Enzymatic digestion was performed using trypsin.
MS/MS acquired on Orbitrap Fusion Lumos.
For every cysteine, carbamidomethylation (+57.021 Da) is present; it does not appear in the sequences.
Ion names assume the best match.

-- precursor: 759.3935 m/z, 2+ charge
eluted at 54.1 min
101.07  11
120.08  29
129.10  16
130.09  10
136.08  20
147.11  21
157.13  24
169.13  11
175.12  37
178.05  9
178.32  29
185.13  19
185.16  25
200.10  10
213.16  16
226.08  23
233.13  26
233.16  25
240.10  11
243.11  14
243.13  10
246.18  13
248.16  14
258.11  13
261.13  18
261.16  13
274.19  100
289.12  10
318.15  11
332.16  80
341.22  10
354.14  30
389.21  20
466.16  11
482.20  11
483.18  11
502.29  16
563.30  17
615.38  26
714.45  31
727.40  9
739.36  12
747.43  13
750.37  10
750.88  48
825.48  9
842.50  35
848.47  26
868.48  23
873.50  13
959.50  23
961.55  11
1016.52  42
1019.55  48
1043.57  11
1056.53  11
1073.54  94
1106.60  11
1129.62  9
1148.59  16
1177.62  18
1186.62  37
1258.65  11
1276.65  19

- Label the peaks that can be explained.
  {"1073.54": "y11", "332.16": "b3", "750.88": "p-17^2+", "1016.52": "y10", "1186.62": "y12", "157.13": "a2", "959.50": "y9", "147.11": "y1", "185.13": "b2", "563.30": "y5", "129.10": "y1-18", "747.43": "y7", "246.18": "y2", "318.15": "internal-M(ox)IG", "130.09": "y1-17", "727.40": "p-64^2+"}

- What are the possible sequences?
  AIM(ox)IGGPDAISETVK
P(correct): 99%
Lower-ranked matches: -

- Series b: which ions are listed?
  b2 and b3.

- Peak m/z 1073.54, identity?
  The ion y11 gives the peak at m/z 1073.54; it corresponds to the last 11 residues (GGPDAISETVK), charge 1+.

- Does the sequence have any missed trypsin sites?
  No missed sites.